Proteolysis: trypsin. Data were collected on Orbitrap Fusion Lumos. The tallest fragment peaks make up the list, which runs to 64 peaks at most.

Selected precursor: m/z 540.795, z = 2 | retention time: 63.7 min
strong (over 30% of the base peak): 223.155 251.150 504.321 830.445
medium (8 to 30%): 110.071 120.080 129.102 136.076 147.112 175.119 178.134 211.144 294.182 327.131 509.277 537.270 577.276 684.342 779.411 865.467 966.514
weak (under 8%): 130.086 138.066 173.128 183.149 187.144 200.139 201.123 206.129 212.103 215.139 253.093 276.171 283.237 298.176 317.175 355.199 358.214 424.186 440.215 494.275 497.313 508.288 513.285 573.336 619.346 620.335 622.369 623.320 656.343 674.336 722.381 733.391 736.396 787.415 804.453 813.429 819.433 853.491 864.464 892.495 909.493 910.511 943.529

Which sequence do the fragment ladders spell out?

The precursor appears at m/z 540.795 with charge 2+; its neutral mass is 1079.575 Da.

Reading from the C-terminal end, the y series starts at water plus a proton (19.018):
y1 147.112: +128.094 = K
y2 294.182: +147.070 = F
y4 504.321: +210.139 = tentatively L/I + P, order unknown
y5 619.346: +115.025 = D
y6 733.391: +114.045 = N
y7 830.445: +97.054 = P
y8 943.529: +113.084 = L/I
MH+ exceeds the last y ion by 137.05, corresponding to H

In the b series, reading runs from the N-terminus and begins at a proton (1.007):
b2 251.150: +250.143 = tentatively H + L/I, order unknown
b 577.276: +326.126 = maybe Y + Y
b 674.336: +97.060 = P
b 787.415: +113.079 = L/I
From the last b ion up to MH+ less water: 275.16 = tentatively F + K, order unknown

Spectrum assigned to HLPNDPLFK (calc. 1079.576 Da). Caveat: nothing in these steps tells L from I.

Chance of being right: 0.99
Fragment ions:
y1: 147.112
y2: 294.182
y4: 504.321
y5: 619.346
y6: 733.391
y7: 830.445
y8: 943.529
b2: 251.150
b5: 577.276
b6: 674.336
b7: 787.415
y1-H2O: 129.102
y1-NH3: 130.086
y2-H2O: 276.171
a2: 223.155
internal LP-CO: 183.149
internal LP: 211.144
internal PN: 212.103
internal PND: 327.131
internal PLF: 358.214
internal PNDP: 424.186
internal LPND: 440.215
internal PNDPL: 537.270
internal PNDPLF: 684.342
imm(H): 110.071
imm(F): 120.080